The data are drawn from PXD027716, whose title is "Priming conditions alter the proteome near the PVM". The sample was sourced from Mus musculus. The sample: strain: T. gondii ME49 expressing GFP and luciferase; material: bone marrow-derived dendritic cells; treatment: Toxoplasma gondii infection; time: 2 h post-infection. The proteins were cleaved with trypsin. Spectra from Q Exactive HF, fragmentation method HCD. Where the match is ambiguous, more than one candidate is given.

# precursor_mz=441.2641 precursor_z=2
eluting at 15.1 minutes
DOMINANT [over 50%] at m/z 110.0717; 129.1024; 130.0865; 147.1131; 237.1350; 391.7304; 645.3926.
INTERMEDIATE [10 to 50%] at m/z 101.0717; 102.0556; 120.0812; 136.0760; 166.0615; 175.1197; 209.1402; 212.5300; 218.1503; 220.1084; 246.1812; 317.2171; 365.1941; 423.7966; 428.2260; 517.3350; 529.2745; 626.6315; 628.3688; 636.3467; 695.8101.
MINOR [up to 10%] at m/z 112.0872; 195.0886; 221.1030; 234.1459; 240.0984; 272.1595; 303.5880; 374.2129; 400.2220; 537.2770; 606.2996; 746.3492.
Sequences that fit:
1) VHQSLAVK 0.99
Calculated mass: 880.5131 Da
Mass error: +0.7 ppm
Intensity explained: 68%
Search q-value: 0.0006
Peak assignments:
  147.1131 y1 +K
  246.1812 y2 +V
  317.2171 y3 +A
  517.3350 y5 +SL
  645.3926 y6 +Q
  391.7304 y7^2 +H
  237.1350 b2 +VH
  365.1941 b3 +Q
  636.3467 b6 +SLA
  129.1024 y1-H2O
  130.0865 y1-NH3
  628.3688 y6-NH3
  209.1402 a2
  272.1595 int. SLA
  400.2220 int. QSLA
  101.0717 immonium Q
  110.0717 immonium H